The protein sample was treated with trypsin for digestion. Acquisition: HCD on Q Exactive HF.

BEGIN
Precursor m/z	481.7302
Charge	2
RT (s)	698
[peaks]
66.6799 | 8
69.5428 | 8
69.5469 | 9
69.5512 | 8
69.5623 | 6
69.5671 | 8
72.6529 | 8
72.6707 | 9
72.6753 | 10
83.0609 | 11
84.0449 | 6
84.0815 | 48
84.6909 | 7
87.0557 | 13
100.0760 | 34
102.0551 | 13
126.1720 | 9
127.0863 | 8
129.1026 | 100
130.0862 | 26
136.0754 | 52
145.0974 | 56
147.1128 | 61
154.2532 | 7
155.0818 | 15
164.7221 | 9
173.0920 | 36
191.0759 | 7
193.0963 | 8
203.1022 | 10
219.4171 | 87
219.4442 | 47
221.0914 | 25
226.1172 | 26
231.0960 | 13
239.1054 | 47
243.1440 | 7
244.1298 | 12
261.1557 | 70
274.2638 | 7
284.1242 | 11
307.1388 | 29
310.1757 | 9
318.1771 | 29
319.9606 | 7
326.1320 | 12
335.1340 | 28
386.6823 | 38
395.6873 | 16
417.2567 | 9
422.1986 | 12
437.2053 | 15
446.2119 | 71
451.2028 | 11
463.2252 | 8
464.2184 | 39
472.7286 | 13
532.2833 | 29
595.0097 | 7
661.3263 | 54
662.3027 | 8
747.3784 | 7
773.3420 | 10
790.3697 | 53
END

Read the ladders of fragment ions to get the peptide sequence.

The precursor's neutral mass is 961.446 Da, given m/z 481.7302 and charge 2+.

The y series goes from the C-terminus, and its starting value is water plus a proton (19.018):
y1 147.1128: +128.0950 = K
y2 261.1557: +114.0429 = N
y3 417.2567: +156.1010 = R
y4 532.2833: +115.0266 = D
y5 661.3263: +129.0430 = E
y6 790.3697: +129.0434 = E
Gap between the last y ion and the whole peptide (MH+): 172.08 = a gap (could be A + T, in either order)

So far the sequence reads (172.08 Da)EEDRNK, with masses in place of the unread parts.

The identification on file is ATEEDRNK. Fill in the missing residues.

- AT: calculated 172.085, observed 172.08
Whole peptide: calculated 961.446 Da, measured 961.446.

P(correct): 0.99
Annotation: y1 +K = 147.11, y2 +N = 261.16, y3 +R = 417.26, y4 +D = 532.28, y5 +E = 661.33, y6 +E = 790.37, y6 2+ = 395.69, y7 2+ +T = 446.21, b2 +AT = 173.09, y1-H2O = 129.10, y1-NH3 = 130.09, y2-H2O = 243.14, y2-NH3 = 244.13, y6-NH3 = 773.34, y6-H2O 2+ = 386.68, y7-H2O 2+ = 437.21, b2-H2O = 155.08, b3-H2O = 284.12, a2 = 145.10, prec-H2O 2+ = 472.73, internal TE-CO = 203.10, internal TE = 231.10, immonium E-H2O = 84.04, immonium K-NH3 = 84.08, immonium N = 87.06, immonium E = 102.06